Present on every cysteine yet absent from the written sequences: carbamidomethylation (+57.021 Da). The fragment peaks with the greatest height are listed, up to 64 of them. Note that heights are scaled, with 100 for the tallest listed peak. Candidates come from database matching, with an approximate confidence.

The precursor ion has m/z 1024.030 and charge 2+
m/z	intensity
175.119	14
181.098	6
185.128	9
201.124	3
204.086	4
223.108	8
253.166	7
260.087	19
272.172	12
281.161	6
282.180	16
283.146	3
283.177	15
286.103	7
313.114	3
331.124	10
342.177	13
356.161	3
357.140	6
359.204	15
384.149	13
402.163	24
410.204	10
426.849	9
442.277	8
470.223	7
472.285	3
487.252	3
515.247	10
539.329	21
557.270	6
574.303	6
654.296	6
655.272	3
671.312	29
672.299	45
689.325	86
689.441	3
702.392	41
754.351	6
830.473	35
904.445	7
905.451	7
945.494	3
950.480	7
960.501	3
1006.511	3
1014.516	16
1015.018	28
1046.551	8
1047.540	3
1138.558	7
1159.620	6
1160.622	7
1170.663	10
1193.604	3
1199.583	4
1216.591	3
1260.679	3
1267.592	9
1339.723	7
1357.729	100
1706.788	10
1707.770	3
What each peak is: 175.12 = y1 +R, 359.20 = y3 +PS, 472.29 = y4 +L, 830.47 = y8, 945.49 = y9 +D, 1046.55 = y10 +T, 1159.62 = y11 +I, 1260.68 = y12 +T, 1357.73 = y13 +P, 342.18 = y3-NH3, 1339.72 = y13-H2O, 281.16 = b2-H2O, 410.20 = b3-H2O, 557.27 = b4-H2O, 672.30 = b5-H2O, 1015.02 = precursor-H2O 2+, 1160.62 = y11 13C
Best candidate: [Acetyl]-QKEFDPTITDASLSLPSR 0.90
Elemental formula: C89H143N23O32
Calculated mass: 2046.0269 Da
Share of listed intensity explained: 38%
Cleavages seen: 9 of 17
Protein: Caldesmon (CALD1, Q05682)
Protein positions: 118-135
Species: Homo sapiens
Neutral mass: 2046.045 Da
Order not shown by the fragments: Q1-D5, A11-S14, P16-S17

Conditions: The sample was taken from Homo sapiens. Sample details: material: eutopic endometrial stromal cells; method: SILAC spike-in standard, Q Exactive LC-MS/MS. For digestion, trypsin was used. The experiment used HCD for fragmentation.